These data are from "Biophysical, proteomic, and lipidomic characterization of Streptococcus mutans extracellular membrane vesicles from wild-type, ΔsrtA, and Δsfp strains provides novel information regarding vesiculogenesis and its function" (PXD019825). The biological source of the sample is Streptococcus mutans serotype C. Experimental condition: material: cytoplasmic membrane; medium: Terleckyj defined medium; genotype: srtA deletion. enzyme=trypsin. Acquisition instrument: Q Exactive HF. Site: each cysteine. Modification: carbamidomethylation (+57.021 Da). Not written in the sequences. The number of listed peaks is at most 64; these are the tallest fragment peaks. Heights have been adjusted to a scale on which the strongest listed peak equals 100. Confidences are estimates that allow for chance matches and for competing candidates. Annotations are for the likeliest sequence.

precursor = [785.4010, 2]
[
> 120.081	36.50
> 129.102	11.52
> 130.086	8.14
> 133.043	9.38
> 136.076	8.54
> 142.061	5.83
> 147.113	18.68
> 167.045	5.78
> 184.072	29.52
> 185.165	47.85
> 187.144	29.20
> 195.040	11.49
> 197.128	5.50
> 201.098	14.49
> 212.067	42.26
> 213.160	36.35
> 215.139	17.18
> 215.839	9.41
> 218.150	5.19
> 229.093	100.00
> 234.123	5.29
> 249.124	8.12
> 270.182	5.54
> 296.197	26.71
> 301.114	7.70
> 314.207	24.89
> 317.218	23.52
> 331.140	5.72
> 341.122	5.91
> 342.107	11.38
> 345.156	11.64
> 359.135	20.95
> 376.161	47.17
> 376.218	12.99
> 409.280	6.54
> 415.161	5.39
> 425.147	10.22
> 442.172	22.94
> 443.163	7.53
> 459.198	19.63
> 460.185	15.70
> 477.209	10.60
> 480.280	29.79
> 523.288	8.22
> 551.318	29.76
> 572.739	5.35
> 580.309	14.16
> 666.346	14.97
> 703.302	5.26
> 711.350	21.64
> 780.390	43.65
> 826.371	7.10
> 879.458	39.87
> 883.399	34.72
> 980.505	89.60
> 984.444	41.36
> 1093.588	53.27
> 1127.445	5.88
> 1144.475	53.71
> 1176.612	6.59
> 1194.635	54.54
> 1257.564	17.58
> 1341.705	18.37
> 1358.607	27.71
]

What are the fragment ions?
147.113 [y1+]; 317.218 [y3+]; 480.280 [y4+]; 551.318 [y5+]; 666.346 [y6+]; 780.390 [y7+]; 879.458 [y8+]; 980.505 [y9+]; 1093.588 [y10+]; 1194.635 [y11+]; 1341.705 [y12+]; 229.093 [b2+]; 376.161 [b3+]; 477.209 [b4+]; 129.102 [y1-H2O+]; 130.086 [y1-NH3+]; 212.067 [b2-NH3+]; 359.135 [b3-NH3+]; 459.198 [b4-H2O+]; 460.185 [b4-NH3+]; 201.098 [a2+]; 187.144 [int TL-CO]; 197.128 [int TL-H2O]; 215.139 [int TL]; 249.124 [int FT]; 301.114 [int NDA]; 120.081 [immonium F]; 136.076 [immonium Y]

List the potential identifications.
1. NNFTLTVNDAYGIK	0.99
Probable co-eluting peptide: VITLCTGDMGFSAAK, 2+, precursor 785.88. Ions: 213.160 [b2+]; 218.150 [y2+]; 314.207 [b3+]; 376.218 [y4+]; 523.288 [y5+]; 580.309 [y6+]; 711.350 [y7+]; 826.371 [y8+]; 883.399 [y9+]; 984.444 [y10+]; 1144.475 [y11+]; 1257.564 [y12+]; 1358.607 [y13+]